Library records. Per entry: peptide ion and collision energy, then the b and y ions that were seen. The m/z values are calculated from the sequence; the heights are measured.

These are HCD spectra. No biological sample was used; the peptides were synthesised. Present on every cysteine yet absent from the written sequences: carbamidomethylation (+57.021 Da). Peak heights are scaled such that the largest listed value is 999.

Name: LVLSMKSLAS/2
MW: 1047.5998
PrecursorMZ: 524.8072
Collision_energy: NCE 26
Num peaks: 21
106.050 106 y1
177.087 98 y2
213.160 919 b2
290.171 2 y3
326.244 103 b3
377.203 8 y4
413.276 31 b4
418.731 138 y8++
436.767 6 b8++
468.265 15 y9++
472.286 31 b9++
505.298 65 y5
544.316 18 b5
636.339 130 y6
672.411 10 b6
723.371 402 y7
759.443 27 b7
836.455 999 y8
872.527 66 b8
935.523 51 y9
943.565 72 b9

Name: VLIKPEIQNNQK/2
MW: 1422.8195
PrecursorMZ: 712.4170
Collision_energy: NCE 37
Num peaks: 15
147.113 248 y1
213.160 999 b2
275.171 53 y2
326.244 67 b3
389.214 113 y3
485.751 95 y8++
503.257 202 y4
549.799 107 y9++
631.316 137 y5
744.400 206 y6
793.518 27 b7
873.442 112 y7
970.495 872 y8
1098.590 154 y9
1211.674 51 y10

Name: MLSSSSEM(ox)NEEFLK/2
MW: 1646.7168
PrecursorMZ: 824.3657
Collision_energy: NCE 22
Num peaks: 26
147.113 237 y1
245.132 589 b2
260.197 183 y2
332.164 226 b3
407.265 183 y3
419.196 66 b4
506.228 62 b5
536.308 134 y4
571.755 16 y9++
615.271 80 y10++
658.787 103 y11++
665.350 54 y5
702.303 939 y12++
758.845 208 y13++
779.393 147 y6
926.429 216 y7
1055.471 230 y8
1112.423 22 b10
1142.503 493 y9
1229.535 386 y10
1241.466 89 b11
1316.568 380 y11
1388.534 72 b12
1403.599 999 y12
1501.619 90 b13
1516.684 21 y13

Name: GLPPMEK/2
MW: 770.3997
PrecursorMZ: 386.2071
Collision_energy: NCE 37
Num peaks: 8
147.113 410 y1
171.113 211 b2
252.628 134 y4++
276.155 425 y2
301.154 149 y5++
407.196 346 y3
504.249 999 y4
601.301 507 y5

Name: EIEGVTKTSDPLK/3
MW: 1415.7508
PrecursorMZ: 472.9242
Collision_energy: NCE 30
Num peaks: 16
147.113 278 y1
179.128 31 y3++
243.134 45 b2
260.197 82 y2
357.250 999 y3
394.729 60 y7++
445.253 266 y8++
472.277 79 y4
494.787 40 y9++
523.298 503 y10++
559.309 118 y5
587.819 407 y11++
644.361 12 y12++
660.356 378 y6
788.451 102 y7
889.499 153 y8

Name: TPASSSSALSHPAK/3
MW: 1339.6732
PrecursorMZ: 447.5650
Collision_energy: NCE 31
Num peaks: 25
147.113 321 y1
199.108 304 b2
218.150 186 y2
226.634 99 y4++
270.145 191 b3
270.150 191 y5++
315.203 999 y3
326.692 183 y6++
362.211 46 y7++
405.727 51 y8++
449.243 157 y9++
452.262 208 y4
492.759 164 y10++
536.275 275 y11++
539.294 861 y5
571.794 315 y12++
618.273 59 b7
620.320 226 y13++
652.378 467 y6
689.310 136 b8
723.415 257 y7
810.447 160 y8
897.479 168 y9
984.511 86 y10
1071.543 121 y11

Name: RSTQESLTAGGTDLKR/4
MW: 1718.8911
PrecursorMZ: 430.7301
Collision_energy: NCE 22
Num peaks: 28
175.119 27 y1
208.653 86 y3++
237.127 34 b4++
244.140 20 b2
273.156 10 y8+++
301.648 71 b5++
303.214 10 y2
306.838 77 y9+++
344.533 40 y10+++
345.164 61 b6++
345.201 60 y6++
373.711 402 y7++
401.706 21 b7++
409.230 475 y8++
452.230 69 b8++
459.754 999 y9++
473.247 201 b4
516.296 256 y10++
531.325 23 y4
544.770 24 b11++
559.812 222 y11++
602.289 204 b5
624.333 113 y12++
689.321 302 b6
746.416 153 y7
802.405 88 b7
817.453 29 y8
918.500 10 y9

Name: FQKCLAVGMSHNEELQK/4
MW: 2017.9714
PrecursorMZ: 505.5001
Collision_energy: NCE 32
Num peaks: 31
147.113 238 y1
259.153 10 y4++
275.171 91 y2
276.134 176 b2
282.634 48 b4++
339.176 40 b5++
374.694 47 b6++
388.255 101 y3
404.229 32 b3
449.225 202 y7++
492.741 348 y8++
517.298 69 y4
558.261 155 y9++
564.260 214 b4
581.955 80 y15+++
582.276 74 b15+++
586.772 999 y10++
636.306 568 y11++
646.341 96 y5
671.825 197 y12++
677.344 99 b5
728.367 39 y13++
748.381 195 b6
760.384 247 y6
808.382 57 y14++
816.369 12 b14++
847.449 12 b7
897.442 122 y7
984.474 150 y8
1115.515 11 y9
1172.536 66 y10

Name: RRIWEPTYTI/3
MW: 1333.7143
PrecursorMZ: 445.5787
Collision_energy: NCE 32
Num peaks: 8
132.102 430 y1
233.150 999 y2
313.210 32 b2
371.211 184 b5++
419.738 69 b6++
470.262 231 b7++
551.793 145 b8++
741.415 48 b5

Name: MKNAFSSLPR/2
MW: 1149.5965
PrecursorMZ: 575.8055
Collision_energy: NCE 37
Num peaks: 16
175.119 110 y1
260.143 118 b2
272.172 142 y2
374.186 86 b3
385.256 30 y3
389.216 7 y7++
445.223 23 b4
472.288 85 y4
510.285 66 y9++
559.320 311 y5
592.291 8 b5
706.388 380 y6
777.425 411 y7
891.468 999 y8
976.492 6 b9
1019.563 60 y9

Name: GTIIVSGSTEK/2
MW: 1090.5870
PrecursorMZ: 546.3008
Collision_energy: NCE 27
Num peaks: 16
147.113 39 y1
159.076 46 b2
272.160 194 b3
276.155 18 y2
377.203 28 y3
385.245 156 b4
410.724 18 y8++
464.235 18 y4
467.266 27 y9++
484.313 36 b5
521.257 166 y5
571.345 10 b6
608.289 586 y6
707.357 999 y7
820.441 669 y8
933.525 122 y9